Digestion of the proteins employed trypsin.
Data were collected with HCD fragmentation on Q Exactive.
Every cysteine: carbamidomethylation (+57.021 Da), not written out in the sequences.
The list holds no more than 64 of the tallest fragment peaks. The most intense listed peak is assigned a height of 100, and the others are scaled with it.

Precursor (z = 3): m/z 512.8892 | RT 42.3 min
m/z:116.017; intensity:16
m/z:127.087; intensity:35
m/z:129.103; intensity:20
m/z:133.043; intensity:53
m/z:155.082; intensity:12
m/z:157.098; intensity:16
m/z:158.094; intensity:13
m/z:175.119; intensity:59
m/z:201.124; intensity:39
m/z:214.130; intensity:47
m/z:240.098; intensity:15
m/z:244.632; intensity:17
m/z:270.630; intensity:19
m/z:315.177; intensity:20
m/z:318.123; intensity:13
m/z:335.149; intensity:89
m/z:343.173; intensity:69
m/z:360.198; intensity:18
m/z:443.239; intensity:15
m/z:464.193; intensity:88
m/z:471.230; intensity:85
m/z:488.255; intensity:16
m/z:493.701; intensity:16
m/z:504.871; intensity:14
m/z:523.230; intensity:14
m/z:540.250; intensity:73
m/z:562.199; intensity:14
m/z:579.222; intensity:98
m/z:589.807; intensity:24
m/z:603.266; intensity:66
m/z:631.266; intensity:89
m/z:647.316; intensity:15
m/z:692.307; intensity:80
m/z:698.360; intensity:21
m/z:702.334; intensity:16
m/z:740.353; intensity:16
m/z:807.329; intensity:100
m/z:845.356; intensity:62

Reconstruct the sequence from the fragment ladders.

The precursor sits at m/z 512.8892 with charge 3+, so the neutral mass is 1535.646 Da.

Reading from the C-terminal end, the y series starts at water plus a proton (19.018):
y1 175.119: +156.101 = R
y2 335.149: +160.030 = C(+57.02)
y3 464.193: +129.044 = E
y4 579.222: +115.029 = D
y5 692.307: +113.085 = L/I
y6 807.329: +115.022 = D
What remains between the final y ion and the whole peptide (MH+)? 729.32 = a gap (residues unknown)

b fragments, read from the N-terminus, starting with one proton (1.007):
b2 214.130: +213.123 = a gap that could be G + R, or N + V
b3 343.173: +129.043 = E
b4 471.230: +128.057 = Q
b5 631.266: +160.036 = C(+57.02)
b7 845.356: +214.090 = a gap that could be D + V

From b 631.266, y 807.329 and the neutral mass: 99.07 = V

Combined: {213.123}EQCVDLDECR. These steps give only the mass of each gap. I and L are not distinguished.

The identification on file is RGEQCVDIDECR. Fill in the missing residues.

213.123 Da is RG, whose residues add up to 213.123.
Calculated mass 1535.646 Da; observed 1535.646 Da.

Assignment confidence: 99%
Labelled peaks:
ion	m/z
y6+	807.33
y4+	579.22
b5+	631.27
y2+	335.15
y3+	464.19
b4+	471.23
y5+	692.31
b3+	343.17
a5+	603.27
b7+	845.36
y1+	175.12
imm(C(cam))	133.04
b2+	214.13
a3+	315.18
a4+	443.24
y4-NH3+	562.20
y1-NH3+	158.09
y2-NH3+	318.12